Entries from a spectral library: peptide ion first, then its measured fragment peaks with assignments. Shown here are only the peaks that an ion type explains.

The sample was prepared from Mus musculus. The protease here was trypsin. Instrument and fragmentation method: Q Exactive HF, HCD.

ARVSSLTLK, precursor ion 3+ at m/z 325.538
BEGIN PEAKS
(614.3651,4%) (b_6)
(561.3589,5%) (y_5)
(501.2786,41%) (b_5)
(483.2674,18%) (b_5-H2O)
(473.2841,16%) (a_5)
(456.3144,6%) (y_4-H2O)
(414.2463,11%) (b_4)
(396.2361,8%) (b_4-H2O)
(361.2445,34%) (y_3)
(327.2130,11%) (b_3)
(299.2191,6%) (a_3)
(260.1969,47%) (y_2)
(242.1849,6%) (y_2-H2O)
(228.1451,19%) (b_2)
(215.1393,8%) (internal-LT)
(211.1191,17%) (b_2-NH3)
(187.1443,26%) (internal-LT-CO)
(181.1261,5%) (y_3²⁺)
(147.1129,100%) (y_1)
(130.0864,49%) (y_1-NH3)
(129.1025,54%) (y_1-H2O)
END PEAKS
Certainty: 99%

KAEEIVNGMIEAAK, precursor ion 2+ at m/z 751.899
BEGIN PEAKS
(1374.6919,36%) (y_13)
(1357.6720,5%) (y_13-NH3)
(1356.7001,9%) (b_13)
(1303.6543,34%) (y_12)
(1285.6595,14%) (b_12)
(1214.6077,16%) (b_11)
(1174.6219,23%) (y_11)
(1085.5564,16%) (b_10)
(1045.5736,34%) (y_10)
(972.4832,27%) (b_9)
(955.4587,6%) (b_9-NH3)
(932.4892,71%) (y_9)
(915.4607,6%) (y_9-NH3)
(841.4416,9%) (b_8)
(833.4197,52%) (y_8)
(784.4131,6%) (b_7)
(767.3952,6%) (b_7-NH3)
(743.3901,24%) (precursor-NH3²⁺)
(742.8922,16%) (precursor-H2O²⁺)
(719.3765,22%) (y_7)
(670.3809,17%) (b_6)
(642.3835,5%) (a_6)
(607.8120,7%) (b_11²⁺)
(571.3098,20%) (b_5)
(554.2866,5%) (b_5-NH3)
(531.3155,10%) (y_5)
(458.2242,13%) (b_4)
(443.2153,5%) (internal-AEEI)
(441.2000,7%) (b_4-NH3)
(440.2169,9%) (b_4-H2O)
(418.2289,20%) (y_4)
(400.2205,6%) (y_4-H2O)
(372.1771,5%) (internal-EEI)
(354.1688,5%) (internal-EEI-H2O)
(330.1304,6%) (internal-AEE)
(329.1816,13%) (b_3)
(311.1716,10%) (b_3-H2O)
(289.1874,30%) (y_3)
(259.0929,7%) (internal-EE)
(243.1344,7%) (internal-EI)
(218.1501,24%) (y_2)
(201.0873,6%) (internal-AE)
(200.1394,22%) (b_2)
(182.1291,5%) (b_2-H2O)
(147.1129,46%) (y_1)
(130.0863,16%) (y_1-NH3)
(129.1025,100%) (y_1-H2O)
(104.0533,8%) (immonium M)
(102.0554,7%) (immonium E)
(101.1079,9%) (a_1)
END PEAKS
Certainty: 99%